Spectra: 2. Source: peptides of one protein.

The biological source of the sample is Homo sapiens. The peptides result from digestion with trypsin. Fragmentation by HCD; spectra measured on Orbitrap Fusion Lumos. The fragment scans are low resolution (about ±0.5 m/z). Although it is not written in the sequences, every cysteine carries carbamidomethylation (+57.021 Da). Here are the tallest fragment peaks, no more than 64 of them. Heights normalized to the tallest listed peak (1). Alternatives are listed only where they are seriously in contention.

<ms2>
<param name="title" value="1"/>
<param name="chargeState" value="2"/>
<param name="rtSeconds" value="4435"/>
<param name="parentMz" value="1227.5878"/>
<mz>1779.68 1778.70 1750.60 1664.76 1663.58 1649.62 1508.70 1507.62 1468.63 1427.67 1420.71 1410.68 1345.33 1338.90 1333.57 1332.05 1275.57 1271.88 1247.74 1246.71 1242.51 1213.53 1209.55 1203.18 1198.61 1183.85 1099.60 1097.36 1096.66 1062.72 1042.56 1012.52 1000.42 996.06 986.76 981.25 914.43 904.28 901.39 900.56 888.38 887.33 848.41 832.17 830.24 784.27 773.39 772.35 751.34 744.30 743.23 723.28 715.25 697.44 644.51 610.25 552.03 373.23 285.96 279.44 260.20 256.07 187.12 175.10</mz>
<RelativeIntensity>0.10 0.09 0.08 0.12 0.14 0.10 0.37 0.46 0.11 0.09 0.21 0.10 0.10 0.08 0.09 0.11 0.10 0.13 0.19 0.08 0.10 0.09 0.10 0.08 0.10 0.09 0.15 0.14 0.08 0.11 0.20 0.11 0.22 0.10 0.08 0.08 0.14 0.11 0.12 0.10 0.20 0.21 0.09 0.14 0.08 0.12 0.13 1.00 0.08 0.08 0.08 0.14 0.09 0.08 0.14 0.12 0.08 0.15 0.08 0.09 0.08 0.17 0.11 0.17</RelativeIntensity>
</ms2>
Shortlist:
* SVSVSDTDGVSSSFVLDPEELER, high, 90%
Annotation: 175.10 -> y1, 187.12 -> b2, 256.07 -> b3-H2O, 373.23 -> b4, 772.35 -> y6, 830.24 -> b9-H2O, 848.41 -> b9, 887.33 -> y7, 1000.42 -> y8, 1099.60 -> y9, 1246.71 -> y10, 1333.57 -> y11, 1420.71 -> y12, 1507.62 -> y13, 1508.70 -> y13 isotope, 1778.70 -> y16, 1779.68 -> y16 isotope

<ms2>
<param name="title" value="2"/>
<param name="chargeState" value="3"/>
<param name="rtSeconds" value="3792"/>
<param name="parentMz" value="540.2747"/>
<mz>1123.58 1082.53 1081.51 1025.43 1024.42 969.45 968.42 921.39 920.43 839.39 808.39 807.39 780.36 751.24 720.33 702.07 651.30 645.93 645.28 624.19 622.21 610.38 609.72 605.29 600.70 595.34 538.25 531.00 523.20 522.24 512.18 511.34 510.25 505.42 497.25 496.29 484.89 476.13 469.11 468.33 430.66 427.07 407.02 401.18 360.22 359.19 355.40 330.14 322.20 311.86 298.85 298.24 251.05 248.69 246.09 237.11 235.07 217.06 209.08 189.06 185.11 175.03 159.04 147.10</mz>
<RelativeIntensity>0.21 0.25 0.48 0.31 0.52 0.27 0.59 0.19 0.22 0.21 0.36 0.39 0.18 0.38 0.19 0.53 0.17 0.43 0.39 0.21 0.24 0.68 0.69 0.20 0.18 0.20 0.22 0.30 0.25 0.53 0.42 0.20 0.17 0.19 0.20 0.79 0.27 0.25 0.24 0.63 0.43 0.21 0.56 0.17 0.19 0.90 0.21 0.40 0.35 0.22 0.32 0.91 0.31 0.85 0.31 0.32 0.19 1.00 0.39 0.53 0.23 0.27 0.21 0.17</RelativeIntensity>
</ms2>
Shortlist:
* SELAHLEEDVHLAR, high, 90%
Annotation: 175.03 -> y1, 189.06 -> a2, 217.06 -> b2, 246.09 -> y2, 248.69 -> y4²⁺, 298.24 -> y5²⁺, 330.14 -> b3, 359.19 -> y3, 360.22 -> y3 isotope, 401.18 -> b4, 407.02 -> y10³⁺, 430.66 -> y11³⁺, 468.33 -> y12³⁺, 484.89 -> y8²⁺, 496.29 -> y4, 497.25 -> y4 isotope, 510.25 -> a5, 511.34 -> y13³⁺, 538.25 -> b5, 595.34 -> y5, 609.72 -> y10²⁺, 645.28 -> y11²⁺, 651.30 -> b6, 702.07 -> y12²⁺, 780.36 -> b7, 839.39 -> y7, 968.42 -> y8, 969.45 -> y8 isotope, 1024.42 -> b9, 1025.43 -> b9 isotope, 1081.51 -> y9, 1082.53 -> y9 isotope, 1123.58 -> b10

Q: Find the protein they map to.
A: Myomesin-2 (MYOM2, P54296).

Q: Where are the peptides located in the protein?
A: SELAHLEEDVHLAR (106-119), SVSVSDTDGVSSSFVLDPEELER (981-1003).

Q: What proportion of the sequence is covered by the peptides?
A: The coverage comes to 37 of 1465 residues, or 3%.